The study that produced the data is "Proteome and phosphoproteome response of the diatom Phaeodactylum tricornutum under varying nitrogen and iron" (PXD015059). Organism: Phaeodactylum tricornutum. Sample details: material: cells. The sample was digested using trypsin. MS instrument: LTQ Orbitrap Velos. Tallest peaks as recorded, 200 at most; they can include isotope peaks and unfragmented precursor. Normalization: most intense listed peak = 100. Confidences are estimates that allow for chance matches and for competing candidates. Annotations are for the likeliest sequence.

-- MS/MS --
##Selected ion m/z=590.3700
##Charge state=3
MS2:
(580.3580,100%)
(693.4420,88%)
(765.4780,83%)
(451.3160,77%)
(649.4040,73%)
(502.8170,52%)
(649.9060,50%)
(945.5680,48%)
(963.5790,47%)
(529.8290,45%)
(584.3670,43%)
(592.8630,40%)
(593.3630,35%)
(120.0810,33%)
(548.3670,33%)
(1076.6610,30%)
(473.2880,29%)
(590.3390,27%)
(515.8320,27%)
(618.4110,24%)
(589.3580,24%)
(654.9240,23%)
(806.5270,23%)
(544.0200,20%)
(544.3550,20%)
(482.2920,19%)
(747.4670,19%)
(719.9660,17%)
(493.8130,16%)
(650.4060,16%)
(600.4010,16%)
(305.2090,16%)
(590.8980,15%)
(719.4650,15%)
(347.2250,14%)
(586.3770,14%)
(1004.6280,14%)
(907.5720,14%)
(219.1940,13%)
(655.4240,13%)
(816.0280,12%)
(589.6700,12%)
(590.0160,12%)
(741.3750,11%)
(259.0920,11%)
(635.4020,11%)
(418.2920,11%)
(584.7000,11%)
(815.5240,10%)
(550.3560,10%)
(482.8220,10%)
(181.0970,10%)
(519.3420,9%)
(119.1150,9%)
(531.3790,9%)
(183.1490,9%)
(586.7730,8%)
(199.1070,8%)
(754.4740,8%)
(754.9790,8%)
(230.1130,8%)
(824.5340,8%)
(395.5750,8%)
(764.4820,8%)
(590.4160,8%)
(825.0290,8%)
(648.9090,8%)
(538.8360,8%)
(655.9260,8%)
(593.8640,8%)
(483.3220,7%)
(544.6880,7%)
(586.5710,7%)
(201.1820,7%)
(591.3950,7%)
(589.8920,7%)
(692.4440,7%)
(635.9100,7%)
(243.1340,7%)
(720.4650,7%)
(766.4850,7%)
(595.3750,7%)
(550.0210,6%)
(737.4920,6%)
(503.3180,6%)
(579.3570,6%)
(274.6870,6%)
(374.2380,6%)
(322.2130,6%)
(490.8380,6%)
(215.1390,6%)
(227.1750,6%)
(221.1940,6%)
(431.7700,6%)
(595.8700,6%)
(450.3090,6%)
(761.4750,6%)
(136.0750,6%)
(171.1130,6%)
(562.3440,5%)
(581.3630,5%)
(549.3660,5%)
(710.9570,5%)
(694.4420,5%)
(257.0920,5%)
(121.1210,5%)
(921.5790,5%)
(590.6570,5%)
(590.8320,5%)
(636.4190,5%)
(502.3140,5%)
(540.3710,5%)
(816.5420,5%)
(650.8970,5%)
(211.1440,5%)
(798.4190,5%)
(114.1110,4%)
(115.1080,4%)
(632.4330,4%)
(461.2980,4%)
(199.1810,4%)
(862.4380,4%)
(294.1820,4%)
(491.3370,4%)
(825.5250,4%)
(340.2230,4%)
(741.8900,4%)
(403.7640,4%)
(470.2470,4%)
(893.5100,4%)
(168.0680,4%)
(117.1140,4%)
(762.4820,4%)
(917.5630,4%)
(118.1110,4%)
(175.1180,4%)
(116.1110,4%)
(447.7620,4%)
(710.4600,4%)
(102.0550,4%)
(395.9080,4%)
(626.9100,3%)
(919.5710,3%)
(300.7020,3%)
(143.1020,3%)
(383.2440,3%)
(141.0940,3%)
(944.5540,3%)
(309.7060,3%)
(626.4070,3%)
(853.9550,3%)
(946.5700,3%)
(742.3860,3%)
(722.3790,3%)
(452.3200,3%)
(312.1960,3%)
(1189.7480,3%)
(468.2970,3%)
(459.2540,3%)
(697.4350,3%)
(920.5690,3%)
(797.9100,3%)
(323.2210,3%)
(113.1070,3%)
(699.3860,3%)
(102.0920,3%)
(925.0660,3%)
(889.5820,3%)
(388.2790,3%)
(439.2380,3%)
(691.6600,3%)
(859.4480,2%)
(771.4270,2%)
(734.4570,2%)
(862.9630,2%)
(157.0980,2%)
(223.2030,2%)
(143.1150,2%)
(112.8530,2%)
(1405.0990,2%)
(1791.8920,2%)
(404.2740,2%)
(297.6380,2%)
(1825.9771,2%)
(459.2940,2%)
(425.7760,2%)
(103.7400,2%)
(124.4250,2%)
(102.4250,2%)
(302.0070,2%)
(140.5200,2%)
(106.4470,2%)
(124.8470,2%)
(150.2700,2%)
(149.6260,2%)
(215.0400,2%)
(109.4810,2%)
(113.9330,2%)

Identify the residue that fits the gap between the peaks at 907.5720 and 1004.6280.
Delta = 97.0560; match: proline (P) (residue mass 97.0528).

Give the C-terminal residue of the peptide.
Lysine (K).

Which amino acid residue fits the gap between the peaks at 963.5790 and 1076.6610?
Gap: 113.0820 | Match: leucine or isoleucine (L/I) | Residue mass: 113.0841

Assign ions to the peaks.
E immonium	102.0550
tag reporter	113.1070
tag reporter	114.1110
tag reporter	115.1080
tag reporter	116.1110
tag reporter	117.1140
tag reporter	118.1110
tag reporter	119.1150
tag reporter	121.1210
internal PT-CO	171.1130
internal PT-H2O	181.0970
internal PT	199.1070
internal IL-CO	199.1810
internal TI	215.1390
internal IL	227.1750
internal LE	243.1340
intact tag	305.2090
y3^2	347.2250
y4^2	403.7640
b1	418.2920
y1	451.3160
y1+i	452.3200
y6-H2O^2	493.8130
y6^2	502.8170
y6^2+i	503.3180
b2	531.3790
y2-H2O	562.3440
y2	580.3580
y2+i	581.3630
parent-H2O^3	584.3670
parent-H2O^3+i	584.7000
b3-H2O	600.4010
b3	618.4110
y3	693.4420
y3+i	694.4420
b4-H2O	747.4670
b4	765.4780
b4+i	766.4850
y4	806.5270
y5	907.5720
b6-H2O	945.5680
b6-H2O+i	946.5700
b6	963.5790
y6	1004.6280
b7	1076.6610
b8	1189.7480

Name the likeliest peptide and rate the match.
1. [iTRAQ8plex]-LLSFPTILEK[iTRAQ8plex], probability 0.99

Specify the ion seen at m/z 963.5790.
m/z 963.5790 represents b6, namely the first 6 residues (LLSFPT), charge 1+.

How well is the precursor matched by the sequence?
That is an error of -4.4 ppm, since the calculated m/z is 590.3726.

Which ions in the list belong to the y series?
y1, y2, y3, y4, y5 and y6.